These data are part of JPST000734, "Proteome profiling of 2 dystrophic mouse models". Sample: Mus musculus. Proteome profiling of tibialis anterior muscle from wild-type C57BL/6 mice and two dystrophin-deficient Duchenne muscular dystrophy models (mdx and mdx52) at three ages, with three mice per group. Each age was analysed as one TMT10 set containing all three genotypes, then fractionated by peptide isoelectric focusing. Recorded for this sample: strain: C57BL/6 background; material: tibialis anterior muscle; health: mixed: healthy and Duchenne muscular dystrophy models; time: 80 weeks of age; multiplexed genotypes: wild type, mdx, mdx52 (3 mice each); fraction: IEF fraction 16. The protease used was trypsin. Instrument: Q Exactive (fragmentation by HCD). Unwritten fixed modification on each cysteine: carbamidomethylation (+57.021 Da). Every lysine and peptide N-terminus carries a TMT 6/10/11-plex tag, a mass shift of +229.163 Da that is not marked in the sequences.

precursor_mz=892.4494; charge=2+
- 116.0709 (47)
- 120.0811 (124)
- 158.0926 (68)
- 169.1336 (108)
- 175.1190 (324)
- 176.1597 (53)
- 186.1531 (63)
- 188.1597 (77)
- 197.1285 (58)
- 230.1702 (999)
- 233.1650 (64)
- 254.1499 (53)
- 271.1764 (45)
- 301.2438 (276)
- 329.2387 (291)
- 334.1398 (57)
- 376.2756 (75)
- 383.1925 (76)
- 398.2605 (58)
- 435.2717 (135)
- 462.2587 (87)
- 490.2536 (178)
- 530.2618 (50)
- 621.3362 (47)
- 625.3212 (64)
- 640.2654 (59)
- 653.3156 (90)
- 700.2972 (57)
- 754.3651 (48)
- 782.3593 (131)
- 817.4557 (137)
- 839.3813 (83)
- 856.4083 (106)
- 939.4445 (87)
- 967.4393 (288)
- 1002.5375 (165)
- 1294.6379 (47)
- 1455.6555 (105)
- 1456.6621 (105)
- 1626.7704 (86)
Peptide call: unknown
Precursor neutral mass: 1782.884 Da